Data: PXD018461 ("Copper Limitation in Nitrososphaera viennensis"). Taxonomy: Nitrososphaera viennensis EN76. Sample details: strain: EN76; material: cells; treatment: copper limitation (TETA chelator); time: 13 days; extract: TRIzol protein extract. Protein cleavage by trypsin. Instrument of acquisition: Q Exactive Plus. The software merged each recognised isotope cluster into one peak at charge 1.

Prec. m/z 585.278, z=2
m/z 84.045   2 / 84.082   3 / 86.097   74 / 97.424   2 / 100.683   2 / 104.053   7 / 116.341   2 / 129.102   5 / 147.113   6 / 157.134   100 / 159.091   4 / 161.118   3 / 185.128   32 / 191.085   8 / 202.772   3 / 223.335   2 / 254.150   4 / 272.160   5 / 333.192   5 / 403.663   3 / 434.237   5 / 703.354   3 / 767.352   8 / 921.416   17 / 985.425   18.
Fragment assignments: y1 +K (147.113) | y2 +W (333.192) | y3 +T (434.237) | y5 +WM(ox) (767.352) | y7 +SM (985.425) | b2 +AL (185.128) | b3 +S (272.160) | y1-H2O (129.102) | y5-CH4SO (703.354) | b3-H2O (254.150) | a2 (157.134) | imm. K-NH3 (84.082) | imm. L/I (86.097) | imm. M (104.053) | imm. W (159.091)
Best match: ALSMWM(ox)TWK
P(correct): 98%
Also possible: none close
Modified residues: oxidation on M6
Calculated mass: 1168.5409 Da
Bonds covered: 6 of 8
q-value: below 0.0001
From protein: Glutamate dehydrogenase (gdhA, A0A060HPJ2)
Location: 86-94
Observed mass: 1168.541 Da
Stretches of unproven order: A1-L2, W5-M6